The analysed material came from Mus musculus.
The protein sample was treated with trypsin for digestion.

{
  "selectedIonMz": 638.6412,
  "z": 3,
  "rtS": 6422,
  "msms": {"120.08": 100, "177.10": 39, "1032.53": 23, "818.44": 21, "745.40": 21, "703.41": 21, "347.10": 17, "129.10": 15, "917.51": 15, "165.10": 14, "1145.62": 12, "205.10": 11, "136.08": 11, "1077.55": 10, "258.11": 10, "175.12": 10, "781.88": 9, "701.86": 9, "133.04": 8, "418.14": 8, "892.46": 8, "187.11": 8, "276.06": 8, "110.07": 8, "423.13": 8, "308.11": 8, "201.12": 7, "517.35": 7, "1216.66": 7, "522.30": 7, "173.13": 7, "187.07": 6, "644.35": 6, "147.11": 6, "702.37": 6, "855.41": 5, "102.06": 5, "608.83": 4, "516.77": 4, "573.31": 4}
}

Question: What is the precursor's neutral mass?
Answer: By the relation M = (m/z − 1.00728) × 3, M is 1912.902 Da.

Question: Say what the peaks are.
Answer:
m/z 147.11: y1 +K
m/z 517.35: y4 +TLR
m/z 703.41: y6 +GE
m/z 818.44: y7 +D
m/z 917.51: y8 +V
m/z 1032.53: y9 +D
m/z 516.77: y9(2+)
m/z 1145.62: y10 +L
m/z 573.31: y10(2+)
m/z 1216.66: y11 +A
m/z 608.83: y11(2+)
m/z 644.35: y12(2+) +A
m/z 701.86: y13(2+) +D
m/z 781.88: y14(2+) +C(cam)
m/z 855.41: y15(2+) +F
m/z 205.10: b2 +GF
m/z 129.10: y1-H2O
m/z 177.10: a2
m/z 187.07: internal-DA
m/z 258.11: internal-DAA
m/z 276.06: internal-C(cam)D
m/z 308.11: internal-FC(cam)
m/z 347.10: internal-C(cam)DA
m/z 418.14: internal-C(cam)DAA
m/z 423.13: internal-FC(cam)D
m/z 102.06: Imm-E
m/z 120.08: Imm-F
m/z 133.04: Imm-C(cam)

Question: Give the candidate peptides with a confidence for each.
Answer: GFFC(cam)DAALDVDGETLRK
Match confidence: 99%

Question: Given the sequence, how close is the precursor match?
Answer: The calculated value is m/z 638.6402, and the resulting error is +1.5 ppm.